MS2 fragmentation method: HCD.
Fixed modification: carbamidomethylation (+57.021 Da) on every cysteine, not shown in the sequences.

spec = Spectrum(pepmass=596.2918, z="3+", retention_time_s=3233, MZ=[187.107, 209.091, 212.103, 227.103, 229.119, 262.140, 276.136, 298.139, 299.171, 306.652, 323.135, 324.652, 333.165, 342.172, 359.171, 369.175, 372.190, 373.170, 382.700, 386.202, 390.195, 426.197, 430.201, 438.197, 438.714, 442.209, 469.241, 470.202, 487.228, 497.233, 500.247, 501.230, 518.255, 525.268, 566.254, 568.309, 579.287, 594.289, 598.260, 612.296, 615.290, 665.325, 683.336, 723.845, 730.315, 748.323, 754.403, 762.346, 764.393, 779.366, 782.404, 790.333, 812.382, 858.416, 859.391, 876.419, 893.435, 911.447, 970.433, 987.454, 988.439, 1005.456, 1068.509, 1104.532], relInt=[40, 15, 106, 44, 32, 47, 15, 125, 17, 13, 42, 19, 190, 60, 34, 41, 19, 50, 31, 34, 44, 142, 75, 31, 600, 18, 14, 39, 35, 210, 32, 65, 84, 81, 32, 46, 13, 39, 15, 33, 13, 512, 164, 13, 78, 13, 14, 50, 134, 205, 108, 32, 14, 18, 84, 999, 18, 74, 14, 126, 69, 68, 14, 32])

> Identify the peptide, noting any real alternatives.
APEAQVSVQ(deam)PNFQQDK
Certainty: 99%

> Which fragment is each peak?
262.140 is y2; 390.195 is y3; 518.255 is y4; 665.325 is y5; 333.165 is y5^2; 779.366 is y6; 876.419 is y7; 438.714 is y7^2; 1005.456 is y8; 1104.532 is y9; 858.416 is y15^2; 298.139 is b3; 369.175 is b4; 497.233 is b5; 683.336 is b7; 782.404 is b8; 911.447 is b9; 372.190 is y3-18; 373.170 is y3-17; 500.247 is y4-18; 501.230 is y4-17; 324.652 is y5-17^2; 762.346 is y6-17; 859.391 is y7-17; 430.201 is y7-17^2; 987.454 is y8-18; 988.439 is y8-17; 764.393 is b8-18; 893.435 is b9-18; 469.241 is a5; 754.403 is a8; 187.107 is int VS; 209.091 is int PE-18; 212.103 is int PN; 227.103 is int PE; 229.119 is int VQ(deam); 276.136 is int FQ; 299.171 is int AQV; 359.171 is int PNF; 386.202 is int AQVS; 426.197 is int PEAQ; 487.228 is int PNFQ; 525.268 is int PEAQV; 612.296 is int PEAQVS; 615.290 is int PNFQQ; 730.315 is int PNFQQD

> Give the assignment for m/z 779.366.
The peak at m/z 779.366 belongs to y6, i.e. the last 6 residues (NFQQDK), charge 1+.